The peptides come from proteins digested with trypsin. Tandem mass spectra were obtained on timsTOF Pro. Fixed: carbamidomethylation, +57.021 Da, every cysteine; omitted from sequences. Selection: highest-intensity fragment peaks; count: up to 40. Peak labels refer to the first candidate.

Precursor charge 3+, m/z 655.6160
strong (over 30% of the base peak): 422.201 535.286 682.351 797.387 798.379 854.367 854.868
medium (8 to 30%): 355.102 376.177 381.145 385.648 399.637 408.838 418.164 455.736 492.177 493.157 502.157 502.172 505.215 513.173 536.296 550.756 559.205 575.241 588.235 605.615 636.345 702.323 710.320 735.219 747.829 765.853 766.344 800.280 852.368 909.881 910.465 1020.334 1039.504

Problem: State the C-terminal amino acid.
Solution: It is lysine (K).

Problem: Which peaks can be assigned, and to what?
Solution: 422.201 is y4 | 535.286 is y5 | 682.351 is y6 | 797.387 is y7 | 910.465 is y8 | 455.736 is y8++ | 1039.504 is y9 | 710.320 is y12++ | 854.367 is y14++ | 399.637 is b6++ | 909.881 is b15++ | 765.853 is y13-NH3++ | 381.145 is internal-QDH | 854.868 is y14++ isotope

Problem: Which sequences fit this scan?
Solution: EQCQDHQELDFISGMK (99%)

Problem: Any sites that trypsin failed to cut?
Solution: Missed cleavages: none.

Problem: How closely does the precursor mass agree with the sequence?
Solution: Error in ppm: -7.2 (calculated m/z 655.6207).